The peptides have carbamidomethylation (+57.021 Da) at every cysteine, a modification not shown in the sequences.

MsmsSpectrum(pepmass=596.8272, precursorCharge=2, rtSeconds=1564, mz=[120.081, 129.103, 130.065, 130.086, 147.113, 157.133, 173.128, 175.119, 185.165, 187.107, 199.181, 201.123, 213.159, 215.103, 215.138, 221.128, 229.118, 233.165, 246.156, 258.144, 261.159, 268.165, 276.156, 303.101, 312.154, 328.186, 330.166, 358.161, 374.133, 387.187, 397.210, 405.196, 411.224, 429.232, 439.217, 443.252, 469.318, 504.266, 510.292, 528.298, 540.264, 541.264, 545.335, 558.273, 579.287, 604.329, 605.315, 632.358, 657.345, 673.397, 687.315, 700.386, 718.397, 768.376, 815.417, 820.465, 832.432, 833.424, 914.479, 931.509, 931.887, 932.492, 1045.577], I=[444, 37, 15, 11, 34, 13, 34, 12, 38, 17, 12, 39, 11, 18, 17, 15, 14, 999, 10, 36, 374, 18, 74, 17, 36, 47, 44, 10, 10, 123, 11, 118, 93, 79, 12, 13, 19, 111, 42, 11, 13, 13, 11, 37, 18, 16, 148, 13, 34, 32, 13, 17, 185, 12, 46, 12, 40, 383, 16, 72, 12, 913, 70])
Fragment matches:
147.113: y1 +K
276.156: y2 +E
405.196: y3 +Q(+0.98)
504.266: y4 +V
605.315: y5 +T
718.397: y6 +L
833.424: y7 +D
932.492: y8 +V
1045.577: y9 +I
261.159: b2 +FI
129.103: y1-H2O
130.086: y1-NH3
258.144: y2-H2O
387.187: y3-H2O
700.386: y6-H2O
815.417: y7-H2O
914.479: y8-H2O
233.165: a2
173.128: int. TV-CO
185.165: int. IV-CO
187.107: int. VD-CO
201.123: int. TV
213.159: int. IV
215.103: int. VD
215.138: int. LT
229.118: int. DL
312.154: int. DLT-H2O
328.186: int. IVD
330.166: int. DLT
358.161: int. VQ(+0.98)E
429.232: int. VDLT
443.252: int. LTVQ(+0.98)
120.081: immonium F
What it could be: {"FIVDLTVQ(+0.98)EK": "almost certain, 99%"}
Calculated monoisotopic mass: 1191.6387 Da
Bonds covered: 9 of 9
Protein: Eukaryotic translation elongation factor 1 epsilon-1 (EEF1E1, O43324)
Location: 127-136
Taxon: Homo sapiens
Measured neutral mass: 1191.640 Da
Order not fixed by the main ion series: none

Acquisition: This one is from Homo sapiens. Conditions of this sample: run type: fraction series; strain: HEK293; material: cells; fraction: 08. The proteins underwent trypsin digestion. Method used for fragmentation: HCD.